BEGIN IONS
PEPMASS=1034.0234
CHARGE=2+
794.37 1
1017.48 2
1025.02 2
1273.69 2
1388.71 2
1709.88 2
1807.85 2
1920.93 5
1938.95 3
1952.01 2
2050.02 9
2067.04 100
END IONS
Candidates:
* DLEAHIDTANKNREEAIK	probable, 90%
Elemental formula: C86H143N27O32
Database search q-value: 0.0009
Protein match: Myosin-9 (Myh9, Q8VDD5)
Location: 1621-1638
Taxon: Mus musculus
Observed mass: 2066.032 Da
Annotation: 2067.04 = parent; 1920.93 = b17; 1388.71 = y12; 1952.01 = y17; 1025.02 = parent-H2O++; 1807.85 = b16; 1709.88 = y15; 1273.69 = y11; 794.37 = b7

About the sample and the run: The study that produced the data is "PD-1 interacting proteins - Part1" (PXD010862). This sample is of Mus musculus origin. Conditions of this sample: material: CD4+ effector T cells; extract: Strep-Tactin affinity purification of PD-1 complexes. The proteins underwent trypsin digestion. The mass spectrometer was Orbitrap Fusion Lumos. Note that fragments of known charge are reported as if singly charged.